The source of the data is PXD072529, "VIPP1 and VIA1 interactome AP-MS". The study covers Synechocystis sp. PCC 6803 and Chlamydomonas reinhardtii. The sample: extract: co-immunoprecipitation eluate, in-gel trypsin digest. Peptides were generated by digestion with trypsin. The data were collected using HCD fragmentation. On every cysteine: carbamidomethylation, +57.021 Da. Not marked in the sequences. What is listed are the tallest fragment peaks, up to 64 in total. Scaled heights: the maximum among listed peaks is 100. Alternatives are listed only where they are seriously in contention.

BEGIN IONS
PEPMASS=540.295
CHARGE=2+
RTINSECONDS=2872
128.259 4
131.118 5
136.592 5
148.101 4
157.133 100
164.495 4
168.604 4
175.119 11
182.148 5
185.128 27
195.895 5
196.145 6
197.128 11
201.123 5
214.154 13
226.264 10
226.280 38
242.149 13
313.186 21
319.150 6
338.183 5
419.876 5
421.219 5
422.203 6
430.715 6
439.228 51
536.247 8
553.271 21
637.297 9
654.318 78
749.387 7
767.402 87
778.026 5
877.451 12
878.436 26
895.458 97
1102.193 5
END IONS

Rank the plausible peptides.
AIQLTNTYR (prob. 0.99)

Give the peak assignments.
175.12 (y1), 338.18 (y2), 439.23 (y3), 553.27 (y4), 654.32 (y5), 767.40 (y6), 895.46 (y7), 185.13 (b2), 313.19 (b3), 421.22 (y3-H2O), 422.20 (y3-NH3), 536.25 (y4-NH3), 637.30 (y5-NH3), 319.15 (y5-NH3(2+)), 749.39 (y6-H2O), 877.45 (y7-H2O), 878.44 (y7-NH3), 157.13 (a2), 214.15 (IQ-CO internal), 242.15 (IQ internal)

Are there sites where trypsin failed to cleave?
No, none.

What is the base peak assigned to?
You are looking at a2 at m/z 157.133, which corresponds to the first 2 residues (AI), charge 1+, minus CO.